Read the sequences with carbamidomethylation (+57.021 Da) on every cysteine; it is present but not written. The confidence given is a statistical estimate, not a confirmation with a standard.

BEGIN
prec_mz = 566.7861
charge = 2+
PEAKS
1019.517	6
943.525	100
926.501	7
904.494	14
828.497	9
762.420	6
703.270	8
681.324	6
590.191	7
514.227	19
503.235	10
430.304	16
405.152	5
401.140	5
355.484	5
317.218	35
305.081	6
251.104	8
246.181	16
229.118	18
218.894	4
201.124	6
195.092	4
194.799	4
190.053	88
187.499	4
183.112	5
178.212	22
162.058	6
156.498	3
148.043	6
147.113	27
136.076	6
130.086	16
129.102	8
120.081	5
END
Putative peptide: [Acetyl]-M[Oxidation]DGNNIIAVK
How sure: 99%
Other candidates: none close
Molecular formula: C47H81N13O17S | Explained intensity: 68% | Backbone bonds with an ion: 7 of 9 | Protein match: Protein HEXIM1 (LOC113498926, A0A7E5W3B2) | Protein's organism: Trichoplusia ni | Residues whose order the peaks leave open: G3-N5
Ion assignments: 943.525 is y9 | 190.053 is b1 | 317.218 is y3 | 147.113 is y1 | 130.086 is y1-NH3 | 430.304 is y4 | 246.181 is y2 | 828.497 is y8 | 703.270 is b6 | 129.102 is y1-H2O | 590.191 is b5 | 926.501 is y9-NH3 | 162.058 is a1 | 305.081 is b2 | 401.140 is DGNN internal

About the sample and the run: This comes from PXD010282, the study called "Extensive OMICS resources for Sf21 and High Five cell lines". The study's record names Spodoptera frugiperda and Trichoplusia ni. Sample conditions: strain: High Five; material: cells; extract: tryptic peptides, high pH reversed-phase prefractionated; method: MaxQuant Andromeda peak list, HCD FTMS. Protease: trypsin. Charge deconvolution was applied to those fragments whose charge was readable.